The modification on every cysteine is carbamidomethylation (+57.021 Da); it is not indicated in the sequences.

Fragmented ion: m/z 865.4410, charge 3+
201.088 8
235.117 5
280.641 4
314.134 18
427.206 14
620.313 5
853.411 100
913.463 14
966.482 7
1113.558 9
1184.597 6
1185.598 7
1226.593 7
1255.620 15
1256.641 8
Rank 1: EALDKAGVEPTDIAAFIPHQANMR
Confidence: probable, 90%
Other contenders: -
Theoretical neutral mass: 2593.2959 Da
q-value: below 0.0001
Measured neutral mass: 2593.301 Da
Annotation: {"201.088": "b2", "235.117": "int PH", "314.134": "int PTD", "427.206": "y7^2", "853.411": "y7", "913.463": "b9", "966.482": "y8", "1113.558": "y9", "1184.597": "y10", "1185.598": "y10 M+1", "1226.593": "b12", "1255.620": "y11"}

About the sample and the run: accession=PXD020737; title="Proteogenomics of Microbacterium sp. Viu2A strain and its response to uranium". Sample species: Microbacterium sp. The digestion used trypsin. Mass spectrometer: Q Exactive HF.